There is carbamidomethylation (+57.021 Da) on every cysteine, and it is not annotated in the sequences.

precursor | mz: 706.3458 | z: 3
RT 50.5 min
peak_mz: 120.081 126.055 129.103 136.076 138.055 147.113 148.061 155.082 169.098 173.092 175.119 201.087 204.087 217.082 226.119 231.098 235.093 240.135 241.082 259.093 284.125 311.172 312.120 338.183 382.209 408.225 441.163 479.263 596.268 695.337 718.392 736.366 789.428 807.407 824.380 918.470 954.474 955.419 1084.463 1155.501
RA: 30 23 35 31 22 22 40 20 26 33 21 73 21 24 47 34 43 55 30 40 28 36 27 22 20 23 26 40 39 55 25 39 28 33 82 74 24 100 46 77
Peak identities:
148.061 y1+
235.093 y2+
169.098 b2+
240.135 b3+
408.225 b5+
479.263 b6+
718.392 b9+
789.428 b10+
918.470 b11+
217.082 y2-H2O+
311.172 APAA internal
382.209 PAAAA internal
Best hit: APAPAAPAAAEPQAEAPAAAASSE (prob. 0.90)
Formula: C90H141N25O34; Matched intensity: 29%; Backbone bonds with an ion: 9 of 23; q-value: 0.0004; From protein: Brain acid soluble protein 1 (Basp1, Q91XV3); Location: 196-219; Precursor neutral mass: 2116.016 Da; Termini: one end was not made by the enzyme

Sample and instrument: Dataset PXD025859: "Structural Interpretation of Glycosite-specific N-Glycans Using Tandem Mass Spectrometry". Experimental condition: organism: Mus musculus; material: brain; treatment: sialidase. Proteolytic enzyme: trypsin. How were the spectra acquired? On Orbitrap Fusion Lumos, using HCD.